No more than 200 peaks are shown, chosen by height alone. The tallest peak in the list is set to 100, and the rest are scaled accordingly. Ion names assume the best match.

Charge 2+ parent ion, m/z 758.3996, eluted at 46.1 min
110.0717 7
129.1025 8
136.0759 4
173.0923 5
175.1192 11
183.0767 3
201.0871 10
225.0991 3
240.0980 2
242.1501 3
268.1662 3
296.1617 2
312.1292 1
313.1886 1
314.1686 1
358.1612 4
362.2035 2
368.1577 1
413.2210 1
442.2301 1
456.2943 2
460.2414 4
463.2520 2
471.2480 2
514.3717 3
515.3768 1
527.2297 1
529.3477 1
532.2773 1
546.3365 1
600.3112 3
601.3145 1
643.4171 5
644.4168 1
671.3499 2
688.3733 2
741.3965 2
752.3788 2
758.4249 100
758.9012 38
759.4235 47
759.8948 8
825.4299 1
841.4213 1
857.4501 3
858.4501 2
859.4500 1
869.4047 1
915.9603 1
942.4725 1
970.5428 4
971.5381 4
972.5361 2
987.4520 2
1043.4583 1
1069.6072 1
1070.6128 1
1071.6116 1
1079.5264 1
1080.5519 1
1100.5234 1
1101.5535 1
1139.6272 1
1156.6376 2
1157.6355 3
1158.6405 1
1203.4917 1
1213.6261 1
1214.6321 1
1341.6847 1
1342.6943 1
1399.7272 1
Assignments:
| m/z | ion |
|---|---|
| 175.1192 | y1 |
| 529.3477 | y4 |
| 1157.6355 | y9 |
| 987.4520 | b8 |
| 1100.5234 | b9 |
| 1213.6261 | b10 |
| 1341.6847 | b11 |
| 671.3499 | b11²⁺ |
| 1139.6272 | y9-H2O |
| 1158.6405 | y9 isotope |
| 1214.6321 | b10 isotope |
| 1342.6943 | b11 isotope |
Best hit: AMREQELELLQR (fairly confident, 90%)
PTMs: none | Chemical formula: C63H110N20O21S | Theoretical neutral mass: 1514.7875 Da | Share of listed intensity explained: 7% | Cleavages seen: 5 of 11 | Measured neutral mass: 1514.785 Da | Order taken from the database: A1-R3, E4-E8
Probably co-isolated: EAIQCVDNNQSVLVSAHTSAGK (3+), giving b2 201.0871, b3 314.1686, y4 362.2035, b4 442.2301, y5 463.2520, y6 600.3112, y9 857.4501, y11 1069.6072, y12 1156.6376

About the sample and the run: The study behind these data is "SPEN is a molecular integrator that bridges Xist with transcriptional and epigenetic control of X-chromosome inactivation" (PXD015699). The biological source of the sample is Mus musculus. Conditions of this sample: material: nuclear extract; extract: GFP-trap immunoprecipitate. The digestion used trypsin. Fragmentation by HCD; spectra measured on Q Exactive HF-X.